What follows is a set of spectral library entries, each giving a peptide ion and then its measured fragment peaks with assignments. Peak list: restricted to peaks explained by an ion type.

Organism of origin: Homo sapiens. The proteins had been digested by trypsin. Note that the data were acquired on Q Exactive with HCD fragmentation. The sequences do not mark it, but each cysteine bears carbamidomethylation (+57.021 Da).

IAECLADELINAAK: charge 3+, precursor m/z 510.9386
1. 129.104;58 <y1-H2O>
2. 130.088;18 <y1-NH3>
3. 147.115;31 <y1>
4. 157.136;16 <a2>
5. 185.131;29 <b2>
6. 201.127;15 <y2-NH3>
7. 218.152;30 <y2>
8. 289.193;25 <y3>
9. 299.174;14 <int INA>
10. 314.178;10 <b3>
11. 361.124;20 <int AEC>
12. 403.237;66 <y4>
13. 474.209;53 <b4>
14. 516.321;100 <y5>
15. 587.286;33 <b5>
16. 629.408;46 <y6>
17. 758.449;20 <y7>
18. 873.471;35 <y8>
19. 944.518;12 <y9>
Estimated confidence: 99%

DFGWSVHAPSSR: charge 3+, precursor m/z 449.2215
1. 110.073;25 <Imm-H>
2. 120.082;100 <Imm-F>
3. 159.093;13 <Imm-W>
4. 175.121;24 <y1>
5. 235.110;77 <a2>
6. 263.106;9 <b2>
7. 327.673;20 <y6^2+>
8. 412.212;8 <y8-NH3^2+>
9. 420.721;12 <y8^2+>
10. 429.218;11 <y4-NH3>
11. 446.241;30 <y4>
12. 517.279;26 <y5>
13. 542.278;21 <y10^2+>
14. 654.343;28 <y6>
15. 840.436;8 <y8>
Estimated confidence: 99%

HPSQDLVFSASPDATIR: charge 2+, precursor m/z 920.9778
1. 175.121;10 <y1>
2. 235.121;95 <b2>
3. 304.146;6 <b3-H2O>
4. 541.262;6 <int PSQDL>
5. 547.236;4 <b5-H2O>
6. 672.366;8 <y6>
7. 759.392;10 <y7>
8. 777.400;5 <b7>
9. 830.435;7 <y8>
10. 852.438;7 <y16^2+>
11. 911.963;100 <p-H2O^2+>
12. 917.477;16 <y9>
13. 924.467;4 <b8>
14. 1064.548;27 <y10>
15. 1163.626;13 <y11>
16. 1276.694;12 <y12>
17. 1381.613;5 <b13>
18. 1391.706;7 <y13>
19. 1519.780;10 <y14>
20. 1588.782;17 <y15-H2O>
21. 1606.790;35 <y15>
22. 1703.842;7 <y16>
Estimated confidence: 99%

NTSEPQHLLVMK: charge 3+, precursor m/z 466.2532
1. 101.072;57 <Imm-Q>
2. 102.056;36 <Imm-E>
3. 104.054;28 <Imm-M>
4. 110.073;53 <Imm-H>
5. 129.104;69 <y1-H2O>
6. 130.088;38 <y1-NH3>
7. 147.114;62 <y1>
8. 188.105;46 <a2>
9. 198.092;15 <b2-H2O>
10. 199.073;21 <b2-NH3>
11. 216.102;36 <b2>
12. 278.157;43 <y2>
13. 377.228;16 <y3>
14. 483.288;100 <y8^2+>
15. 490.307;22 <y4>
16. 538.807;28 <y9-H2O^2+>
17. 591.338;12 <y10^2+>
18. 740.459;38 <y6>
19. 965.547;25 <y8>
Estimated confidence: 99%